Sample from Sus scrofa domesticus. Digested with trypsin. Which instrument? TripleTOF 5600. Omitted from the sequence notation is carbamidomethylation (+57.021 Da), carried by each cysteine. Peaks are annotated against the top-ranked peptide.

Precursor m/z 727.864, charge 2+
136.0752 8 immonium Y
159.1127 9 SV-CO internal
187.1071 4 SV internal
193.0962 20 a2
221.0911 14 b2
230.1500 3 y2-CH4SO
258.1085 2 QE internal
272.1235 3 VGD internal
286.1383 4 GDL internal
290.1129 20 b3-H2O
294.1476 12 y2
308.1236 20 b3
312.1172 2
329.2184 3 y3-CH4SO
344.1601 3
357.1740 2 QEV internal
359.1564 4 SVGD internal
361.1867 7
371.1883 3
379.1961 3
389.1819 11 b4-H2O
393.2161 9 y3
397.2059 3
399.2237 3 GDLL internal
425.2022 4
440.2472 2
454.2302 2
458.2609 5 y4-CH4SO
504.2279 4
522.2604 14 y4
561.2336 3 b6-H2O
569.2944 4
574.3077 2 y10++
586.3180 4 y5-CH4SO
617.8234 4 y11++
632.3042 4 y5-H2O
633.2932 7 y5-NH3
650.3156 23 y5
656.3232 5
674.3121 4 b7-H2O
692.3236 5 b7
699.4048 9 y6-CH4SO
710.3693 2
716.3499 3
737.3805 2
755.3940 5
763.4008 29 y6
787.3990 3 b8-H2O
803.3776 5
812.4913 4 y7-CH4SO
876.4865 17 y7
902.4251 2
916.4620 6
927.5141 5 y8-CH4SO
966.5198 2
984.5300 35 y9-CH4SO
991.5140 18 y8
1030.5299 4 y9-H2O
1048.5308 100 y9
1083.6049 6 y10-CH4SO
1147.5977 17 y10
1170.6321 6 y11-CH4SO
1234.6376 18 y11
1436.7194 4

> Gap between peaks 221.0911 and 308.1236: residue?
The spacing comes out at 87.0325. That corresponds to serine (S), residue mass 87.0320.

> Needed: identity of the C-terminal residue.
Lysine, written K.

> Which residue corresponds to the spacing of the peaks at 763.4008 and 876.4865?
The peaks are 113.0857 apart, matching leucine or isoleucine (L/I) with residue mass 113.0841.

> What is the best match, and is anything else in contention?
GYSVGDLLQEVM(ox)K (99%)

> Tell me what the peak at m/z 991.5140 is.
The annotation at m/z 991.5140 is y8, which stands for the last 8 residues (DLLQEVMK), charge 1+.